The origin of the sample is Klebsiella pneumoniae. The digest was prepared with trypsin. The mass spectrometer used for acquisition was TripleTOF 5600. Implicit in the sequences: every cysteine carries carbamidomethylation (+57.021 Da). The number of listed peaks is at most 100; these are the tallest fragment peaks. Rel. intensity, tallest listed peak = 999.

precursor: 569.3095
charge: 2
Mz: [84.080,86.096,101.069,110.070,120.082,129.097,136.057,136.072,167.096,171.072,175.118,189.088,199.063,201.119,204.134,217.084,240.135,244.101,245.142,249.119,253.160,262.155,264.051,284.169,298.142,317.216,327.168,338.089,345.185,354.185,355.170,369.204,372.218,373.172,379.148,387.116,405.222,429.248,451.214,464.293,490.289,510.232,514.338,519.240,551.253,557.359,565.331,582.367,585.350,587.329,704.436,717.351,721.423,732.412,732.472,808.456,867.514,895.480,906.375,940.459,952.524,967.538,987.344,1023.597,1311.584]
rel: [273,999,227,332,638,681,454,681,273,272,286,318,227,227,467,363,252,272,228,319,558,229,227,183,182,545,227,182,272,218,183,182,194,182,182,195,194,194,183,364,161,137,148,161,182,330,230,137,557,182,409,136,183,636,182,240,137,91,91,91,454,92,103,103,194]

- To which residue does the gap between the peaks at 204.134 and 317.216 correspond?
  The spacing comes out at 113.082. That corresponds to leucine or isoleucine (L/I), residue mass 113.084.

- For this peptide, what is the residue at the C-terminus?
  Lysine, symbol K.

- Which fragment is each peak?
  84.080 = imm(K-NH3); 86.096 = imm(L/I); 120.082 = imm(F); 189.088 = a2; 204.134 = y2; 217.084 = b2; 317.216 = y3; 464.293 = y4; 565.331 = y5; 721.423 = y7; 808.456 = y8

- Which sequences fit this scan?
  ESISGVTFLGK (almost certain, 99%)

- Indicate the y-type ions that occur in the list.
  y2, y3, y4, y5, y7 and y8.